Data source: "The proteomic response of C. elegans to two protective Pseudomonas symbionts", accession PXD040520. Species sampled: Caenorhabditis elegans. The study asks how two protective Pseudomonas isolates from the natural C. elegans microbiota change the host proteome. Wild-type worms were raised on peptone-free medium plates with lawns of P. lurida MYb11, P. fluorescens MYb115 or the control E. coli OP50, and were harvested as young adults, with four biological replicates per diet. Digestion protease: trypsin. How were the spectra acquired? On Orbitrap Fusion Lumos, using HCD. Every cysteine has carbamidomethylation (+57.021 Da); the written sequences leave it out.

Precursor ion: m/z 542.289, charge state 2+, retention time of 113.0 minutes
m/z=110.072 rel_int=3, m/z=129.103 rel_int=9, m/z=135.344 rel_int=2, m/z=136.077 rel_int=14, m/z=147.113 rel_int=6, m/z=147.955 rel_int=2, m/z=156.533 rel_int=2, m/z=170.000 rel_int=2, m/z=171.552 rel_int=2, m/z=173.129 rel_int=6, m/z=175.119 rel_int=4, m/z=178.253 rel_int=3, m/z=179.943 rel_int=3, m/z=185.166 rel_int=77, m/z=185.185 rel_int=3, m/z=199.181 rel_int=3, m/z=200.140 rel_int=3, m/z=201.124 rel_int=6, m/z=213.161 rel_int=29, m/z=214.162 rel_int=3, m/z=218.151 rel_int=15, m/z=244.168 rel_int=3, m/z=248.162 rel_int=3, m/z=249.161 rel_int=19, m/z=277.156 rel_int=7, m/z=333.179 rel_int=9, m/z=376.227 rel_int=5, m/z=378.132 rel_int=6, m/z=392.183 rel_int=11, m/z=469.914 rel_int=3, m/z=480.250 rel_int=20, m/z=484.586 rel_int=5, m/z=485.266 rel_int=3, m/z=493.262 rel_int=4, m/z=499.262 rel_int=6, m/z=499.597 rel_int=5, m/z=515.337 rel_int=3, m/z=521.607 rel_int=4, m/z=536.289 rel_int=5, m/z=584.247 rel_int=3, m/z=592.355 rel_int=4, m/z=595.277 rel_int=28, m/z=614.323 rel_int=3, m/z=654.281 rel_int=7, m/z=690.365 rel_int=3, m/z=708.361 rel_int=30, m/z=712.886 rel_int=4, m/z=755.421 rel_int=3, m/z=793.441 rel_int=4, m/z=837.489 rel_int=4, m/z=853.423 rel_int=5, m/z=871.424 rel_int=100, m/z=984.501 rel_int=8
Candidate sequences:
1. VIYIDFDAK [99%]
Mods: none | Formula: C52H78N10O15 | Theoretical neutral mass: 1082.5648 Da | Intensity explained: 78% | Backbone bonds with an ion: 8 of 8 | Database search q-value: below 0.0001 | From protein: Mitochondrial import inner membrane translocase subunit TIM50 (scpl-4, Q22647) | Species: Caenorhabditis elegans | Residues the ladder does not order: none
Assigned peaks:
129.103,y1-H2O
136.077,immonium Y
147.113,y1
185.166,a2
200.140,y2-H2O
201.124,y2-NH3
213.161,b2
214.162,b2 iso1
218.151,y2
249.161,int. IY-CO
277.156,int. IY
333.179,y3
376.227,b3
378.132,int. DFD
392.183,int. YID
480.250,y4
595.277,y5
708.361,y6
871.424,y7
984.501,y8